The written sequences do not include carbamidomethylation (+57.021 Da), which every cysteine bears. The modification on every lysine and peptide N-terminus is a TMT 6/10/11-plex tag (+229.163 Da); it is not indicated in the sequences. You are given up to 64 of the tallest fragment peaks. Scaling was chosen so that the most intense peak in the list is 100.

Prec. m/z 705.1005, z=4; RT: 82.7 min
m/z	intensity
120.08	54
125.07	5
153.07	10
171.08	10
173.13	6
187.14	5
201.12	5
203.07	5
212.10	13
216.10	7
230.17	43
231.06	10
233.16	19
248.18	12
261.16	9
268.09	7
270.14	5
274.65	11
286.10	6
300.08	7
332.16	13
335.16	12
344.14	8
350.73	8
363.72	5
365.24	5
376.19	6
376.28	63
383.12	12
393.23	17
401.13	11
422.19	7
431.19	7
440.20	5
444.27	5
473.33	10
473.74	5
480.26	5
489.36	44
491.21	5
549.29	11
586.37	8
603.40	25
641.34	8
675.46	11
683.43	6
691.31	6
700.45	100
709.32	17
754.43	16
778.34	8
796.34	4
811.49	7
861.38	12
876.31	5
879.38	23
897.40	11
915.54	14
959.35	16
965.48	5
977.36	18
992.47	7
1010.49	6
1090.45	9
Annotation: none made
Possible identities: unassigned
Neutral mass: 2816.373 Da

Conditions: Sample from Homo sapiens. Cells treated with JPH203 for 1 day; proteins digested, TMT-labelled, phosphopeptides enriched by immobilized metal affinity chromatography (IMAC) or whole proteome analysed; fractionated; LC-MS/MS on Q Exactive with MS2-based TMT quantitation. Proteolytic enzyme: trypsin. The experiment used Q Exactive as its mass spectrometer.